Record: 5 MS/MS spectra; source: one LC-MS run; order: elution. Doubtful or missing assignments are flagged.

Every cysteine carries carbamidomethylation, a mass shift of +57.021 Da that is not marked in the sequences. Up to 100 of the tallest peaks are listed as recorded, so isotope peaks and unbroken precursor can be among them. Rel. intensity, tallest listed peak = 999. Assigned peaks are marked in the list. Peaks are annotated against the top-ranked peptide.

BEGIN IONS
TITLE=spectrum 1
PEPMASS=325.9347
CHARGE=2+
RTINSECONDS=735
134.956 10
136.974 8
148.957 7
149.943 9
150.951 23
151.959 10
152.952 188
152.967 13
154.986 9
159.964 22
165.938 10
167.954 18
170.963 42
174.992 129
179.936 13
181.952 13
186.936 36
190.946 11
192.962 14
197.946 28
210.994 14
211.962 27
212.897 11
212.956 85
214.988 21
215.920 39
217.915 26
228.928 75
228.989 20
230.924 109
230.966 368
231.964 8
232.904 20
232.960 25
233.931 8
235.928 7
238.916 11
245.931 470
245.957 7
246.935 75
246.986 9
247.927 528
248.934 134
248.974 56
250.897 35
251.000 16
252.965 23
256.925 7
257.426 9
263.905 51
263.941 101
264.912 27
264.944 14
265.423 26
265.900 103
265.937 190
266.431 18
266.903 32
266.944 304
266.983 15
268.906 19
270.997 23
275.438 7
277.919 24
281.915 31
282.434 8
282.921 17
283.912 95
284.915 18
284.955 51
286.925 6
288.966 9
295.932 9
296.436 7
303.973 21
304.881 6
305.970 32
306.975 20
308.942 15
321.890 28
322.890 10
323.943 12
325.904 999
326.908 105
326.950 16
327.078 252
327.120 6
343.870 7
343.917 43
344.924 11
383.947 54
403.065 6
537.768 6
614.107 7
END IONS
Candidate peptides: unknown

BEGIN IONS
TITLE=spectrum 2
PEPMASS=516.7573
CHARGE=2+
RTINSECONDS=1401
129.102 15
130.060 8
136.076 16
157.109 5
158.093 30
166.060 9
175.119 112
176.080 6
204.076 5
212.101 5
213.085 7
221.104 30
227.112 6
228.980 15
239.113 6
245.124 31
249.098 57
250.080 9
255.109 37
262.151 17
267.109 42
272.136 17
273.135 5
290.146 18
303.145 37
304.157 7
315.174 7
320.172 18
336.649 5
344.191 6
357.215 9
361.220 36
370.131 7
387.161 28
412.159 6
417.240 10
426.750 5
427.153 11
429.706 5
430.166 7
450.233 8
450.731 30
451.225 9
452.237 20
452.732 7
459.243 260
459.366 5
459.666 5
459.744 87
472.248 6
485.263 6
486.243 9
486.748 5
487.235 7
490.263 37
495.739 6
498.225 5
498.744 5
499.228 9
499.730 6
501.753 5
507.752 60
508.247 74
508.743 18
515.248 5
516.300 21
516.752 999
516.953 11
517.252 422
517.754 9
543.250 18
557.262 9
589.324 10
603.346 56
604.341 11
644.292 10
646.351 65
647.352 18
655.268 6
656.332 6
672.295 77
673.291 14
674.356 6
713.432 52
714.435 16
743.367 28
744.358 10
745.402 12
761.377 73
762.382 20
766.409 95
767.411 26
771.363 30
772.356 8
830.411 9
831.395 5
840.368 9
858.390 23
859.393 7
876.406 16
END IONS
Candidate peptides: unassigned

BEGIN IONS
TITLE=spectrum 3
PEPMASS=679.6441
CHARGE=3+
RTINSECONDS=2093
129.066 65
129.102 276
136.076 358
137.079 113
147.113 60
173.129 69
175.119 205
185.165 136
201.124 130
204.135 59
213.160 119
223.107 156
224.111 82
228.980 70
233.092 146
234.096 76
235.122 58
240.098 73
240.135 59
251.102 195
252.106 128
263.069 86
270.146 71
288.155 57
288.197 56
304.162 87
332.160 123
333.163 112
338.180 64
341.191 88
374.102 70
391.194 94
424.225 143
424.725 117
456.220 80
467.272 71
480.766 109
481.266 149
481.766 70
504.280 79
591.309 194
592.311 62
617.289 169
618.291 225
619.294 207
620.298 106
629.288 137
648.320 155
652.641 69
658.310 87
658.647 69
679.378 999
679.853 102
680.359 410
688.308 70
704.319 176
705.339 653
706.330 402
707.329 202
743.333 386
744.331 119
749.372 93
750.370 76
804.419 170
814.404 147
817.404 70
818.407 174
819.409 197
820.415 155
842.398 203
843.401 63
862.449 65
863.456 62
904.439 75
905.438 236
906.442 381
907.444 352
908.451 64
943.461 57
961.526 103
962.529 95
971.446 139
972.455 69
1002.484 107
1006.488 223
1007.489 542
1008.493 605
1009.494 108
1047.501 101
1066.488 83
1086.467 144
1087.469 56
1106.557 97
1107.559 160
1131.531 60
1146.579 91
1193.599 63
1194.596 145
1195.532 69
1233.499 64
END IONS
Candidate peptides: no reliable match

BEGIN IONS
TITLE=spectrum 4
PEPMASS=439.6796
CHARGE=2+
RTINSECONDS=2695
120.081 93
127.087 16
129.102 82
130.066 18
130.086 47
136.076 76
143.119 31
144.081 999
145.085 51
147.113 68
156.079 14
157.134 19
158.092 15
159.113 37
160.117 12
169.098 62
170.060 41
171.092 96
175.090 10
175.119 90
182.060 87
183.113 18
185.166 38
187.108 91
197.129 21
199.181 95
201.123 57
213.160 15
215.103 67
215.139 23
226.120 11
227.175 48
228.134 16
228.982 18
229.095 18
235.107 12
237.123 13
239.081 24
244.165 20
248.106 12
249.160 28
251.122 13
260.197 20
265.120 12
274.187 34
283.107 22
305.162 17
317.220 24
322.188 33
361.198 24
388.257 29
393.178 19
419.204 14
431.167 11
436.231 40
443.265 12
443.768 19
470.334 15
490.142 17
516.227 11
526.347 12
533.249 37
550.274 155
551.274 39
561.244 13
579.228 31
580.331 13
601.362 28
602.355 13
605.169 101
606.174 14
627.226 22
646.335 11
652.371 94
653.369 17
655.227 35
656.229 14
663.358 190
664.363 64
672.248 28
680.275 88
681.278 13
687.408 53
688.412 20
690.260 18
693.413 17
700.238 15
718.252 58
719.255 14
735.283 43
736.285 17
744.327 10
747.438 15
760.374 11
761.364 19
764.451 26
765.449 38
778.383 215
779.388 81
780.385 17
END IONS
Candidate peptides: unassigned

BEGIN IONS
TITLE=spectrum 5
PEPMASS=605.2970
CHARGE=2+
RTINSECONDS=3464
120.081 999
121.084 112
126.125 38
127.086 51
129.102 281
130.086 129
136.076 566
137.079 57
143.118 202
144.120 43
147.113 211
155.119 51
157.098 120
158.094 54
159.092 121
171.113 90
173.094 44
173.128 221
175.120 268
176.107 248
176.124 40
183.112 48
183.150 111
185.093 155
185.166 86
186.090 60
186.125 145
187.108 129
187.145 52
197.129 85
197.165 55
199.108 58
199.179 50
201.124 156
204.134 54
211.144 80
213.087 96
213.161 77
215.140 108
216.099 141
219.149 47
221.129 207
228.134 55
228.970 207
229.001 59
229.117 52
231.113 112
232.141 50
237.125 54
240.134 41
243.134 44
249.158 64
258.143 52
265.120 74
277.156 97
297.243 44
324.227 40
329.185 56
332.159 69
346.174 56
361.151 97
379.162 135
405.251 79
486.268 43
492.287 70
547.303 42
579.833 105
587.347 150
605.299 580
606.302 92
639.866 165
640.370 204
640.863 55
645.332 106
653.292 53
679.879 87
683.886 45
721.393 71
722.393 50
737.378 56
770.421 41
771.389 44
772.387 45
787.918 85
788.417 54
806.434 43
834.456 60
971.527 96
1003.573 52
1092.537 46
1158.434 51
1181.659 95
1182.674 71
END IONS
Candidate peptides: no reliable match

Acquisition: Sample details: organism: Metallosphaera javensis; material: whole cells; treatment: none (host monoculture). Digested with trypsin. Note that the data were acquired on Orbitrap Exploris 480 with HCD fragmentation.